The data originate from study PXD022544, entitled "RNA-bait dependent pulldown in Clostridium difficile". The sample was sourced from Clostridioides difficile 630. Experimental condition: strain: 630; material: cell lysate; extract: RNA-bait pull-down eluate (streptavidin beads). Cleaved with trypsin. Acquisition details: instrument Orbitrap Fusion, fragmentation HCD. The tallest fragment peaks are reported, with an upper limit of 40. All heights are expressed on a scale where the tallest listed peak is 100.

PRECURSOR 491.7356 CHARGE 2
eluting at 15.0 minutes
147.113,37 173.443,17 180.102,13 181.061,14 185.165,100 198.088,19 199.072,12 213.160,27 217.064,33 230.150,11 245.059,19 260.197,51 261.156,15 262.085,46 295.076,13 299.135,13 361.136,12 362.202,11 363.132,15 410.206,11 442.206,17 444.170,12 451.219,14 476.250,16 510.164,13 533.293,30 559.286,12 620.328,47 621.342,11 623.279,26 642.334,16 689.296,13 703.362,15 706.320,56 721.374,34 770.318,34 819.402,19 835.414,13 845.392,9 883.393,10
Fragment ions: 261.156 (y2) | 362.202 (y3) | 476.250 (y4) | 623.279 (y5) | 770.318 (y6) | 883.393 (y7) | 442.206 (y7++) | 213.160 (b2) | 559.286 (y5-CH4SO) | 706.320 (y6-CH4SO) | 819.402 (y7-CH4SO) | 410.206 (y7-CH4SO++) | 185.165 (a2) | 363.132 (internal M[+15.9949]NT)
Top hit: VLM[+15.9949]M[+15.9949]NTKN (0.90)
Theoretical neutral mass: 981.4623 Da
Mass error: -5.8 ppm
Share of listed intensity explained: 41%
Bonds covered: 6 of 7
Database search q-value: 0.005
Taxon: Clostridioides difficile
Measured neutral mass: 981.457 Da